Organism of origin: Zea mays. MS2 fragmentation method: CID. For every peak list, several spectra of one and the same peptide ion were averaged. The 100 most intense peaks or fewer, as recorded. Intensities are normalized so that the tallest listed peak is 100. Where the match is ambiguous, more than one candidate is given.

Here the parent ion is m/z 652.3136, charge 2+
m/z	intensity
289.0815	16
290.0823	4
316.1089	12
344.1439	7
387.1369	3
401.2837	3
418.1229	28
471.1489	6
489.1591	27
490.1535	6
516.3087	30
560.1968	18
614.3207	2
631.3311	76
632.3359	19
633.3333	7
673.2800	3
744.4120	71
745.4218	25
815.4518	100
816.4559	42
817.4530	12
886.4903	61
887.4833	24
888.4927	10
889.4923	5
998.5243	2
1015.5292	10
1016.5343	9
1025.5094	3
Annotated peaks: 289.0815 -> b(2), 290.0823 -> b(2)+i, 316.1089 -> internal DEA, 344.1439 -> internal IDD, 401.2837 -> y(3), 418.1229 -> b(3), 471.1489 -> b(4)-H2O, 489.1591 -> b(4), 516.3087 -> y(4), 560.1968 -> b(5), 631.3311 -> y(5), 632.3359 -> y(5)+i, 633.3333 -> y(5)+2i, 673.2800 -> b(6), 744.4120 -> y(6), 745.4218 -> y(6)+i, 815.4518 -> y(7), 816.4559 -> y(7)+i, 817.4530 -> y(7)+2i, 886.4903 -> y(8), 887.4833 -> y(8)+i, 888.4927 -> y(8)+2i, 889.4923 -> y(8)+3i, 1015.5292 -> y(9), 1016.5343 -> y(9)+i
Potential peptides:
  [Acetyl]-MDEAAIDDLIR | 99%
Modifications: acetylation on the N-terminus; Intensity explained: 97%; Stretches of unproven order: M1-D2, L9-R11